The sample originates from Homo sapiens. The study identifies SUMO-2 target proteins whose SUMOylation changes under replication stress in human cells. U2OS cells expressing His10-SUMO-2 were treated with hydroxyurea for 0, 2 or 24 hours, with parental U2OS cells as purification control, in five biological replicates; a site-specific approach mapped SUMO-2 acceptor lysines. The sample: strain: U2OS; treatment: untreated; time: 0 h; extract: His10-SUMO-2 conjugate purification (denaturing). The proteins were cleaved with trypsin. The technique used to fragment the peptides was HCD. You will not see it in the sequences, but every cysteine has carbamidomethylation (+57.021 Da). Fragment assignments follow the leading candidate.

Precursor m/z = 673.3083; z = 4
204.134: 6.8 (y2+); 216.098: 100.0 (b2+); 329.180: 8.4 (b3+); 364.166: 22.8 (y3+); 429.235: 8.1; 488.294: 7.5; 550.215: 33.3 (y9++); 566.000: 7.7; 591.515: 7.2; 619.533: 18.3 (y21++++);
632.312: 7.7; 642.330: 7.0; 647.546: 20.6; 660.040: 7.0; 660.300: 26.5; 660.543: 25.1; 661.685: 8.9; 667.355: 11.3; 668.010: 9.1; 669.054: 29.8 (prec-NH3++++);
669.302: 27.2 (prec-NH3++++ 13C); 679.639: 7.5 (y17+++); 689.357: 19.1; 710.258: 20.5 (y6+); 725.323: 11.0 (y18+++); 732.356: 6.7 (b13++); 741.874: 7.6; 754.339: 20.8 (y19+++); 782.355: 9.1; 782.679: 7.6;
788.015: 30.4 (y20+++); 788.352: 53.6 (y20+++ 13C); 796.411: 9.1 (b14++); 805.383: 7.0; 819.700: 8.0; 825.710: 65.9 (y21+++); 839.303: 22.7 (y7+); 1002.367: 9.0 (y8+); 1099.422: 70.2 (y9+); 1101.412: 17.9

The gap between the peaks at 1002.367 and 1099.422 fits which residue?
The gap amounts to 97.055; the matching residue is proline (P) at residue mass 97.053.

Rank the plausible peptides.
1. SQLTSHQRTHTGEKPYECGECGK (near certain)